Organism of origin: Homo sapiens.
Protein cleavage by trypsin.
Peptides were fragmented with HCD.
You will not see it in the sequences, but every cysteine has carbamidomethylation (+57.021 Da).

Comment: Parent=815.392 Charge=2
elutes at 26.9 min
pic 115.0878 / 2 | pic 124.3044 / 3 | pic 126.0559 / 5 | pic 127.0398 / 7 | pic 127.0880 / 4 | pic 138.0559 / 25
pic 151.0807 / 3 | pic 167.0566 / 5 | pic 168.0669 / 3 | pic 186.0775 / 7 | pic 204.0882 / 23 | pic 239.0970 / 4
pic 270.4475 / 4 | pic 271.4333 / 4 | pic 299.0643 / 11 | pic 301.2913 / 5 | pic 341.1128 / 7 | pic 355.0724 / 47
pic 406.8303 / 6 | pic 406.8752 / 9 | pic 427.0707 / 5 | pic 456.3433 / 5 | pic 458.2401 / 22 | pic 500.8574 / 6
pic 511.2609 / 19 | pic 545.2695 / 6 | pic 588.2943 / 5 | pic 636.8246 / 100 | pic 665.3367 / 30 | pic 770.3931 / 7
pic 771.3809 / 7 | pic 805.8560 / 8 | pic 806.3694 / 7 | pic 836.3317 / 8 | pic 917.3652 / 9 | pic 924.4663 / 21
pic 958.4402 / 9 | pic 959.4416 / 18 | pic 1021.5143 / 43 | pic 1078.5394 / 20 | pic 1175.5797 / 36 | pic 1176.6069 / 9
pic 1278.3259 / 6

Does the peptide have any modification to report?
No, none to report.

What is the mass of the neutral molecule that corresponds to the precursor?
Computed: 1628.769 Da. Method: (m/z − 1.00728) × 2.

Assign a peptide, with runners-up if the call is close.
GNEGPPGPPGPAGSPGER 99%

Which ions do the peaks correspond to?
458.2401 = y4; 545.2695 = y5; 770.3931 = y8; 924.4663 = y10; 1021.5143 = y11; 511.2609 = y11++; 1078.5394 = y12; 1175.5797 = y13; 588.2943 = y13++; 636.8246 = y14++; 665.3367 = y15++; 341.1128 = b4-NH3

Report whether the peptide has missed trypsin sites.
None present.

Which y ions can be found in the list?
y4, y5, y8, y10, y11, y12, y13, y14 and y15.

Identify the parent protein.
Collagen alpha-1(V) chain (COL5A1, P20908), residues 1075 to 1092.

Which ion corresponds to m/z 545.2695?
Peak m/z 545.2695 -> y5: the last 5 residues (SPGER), charge 1+.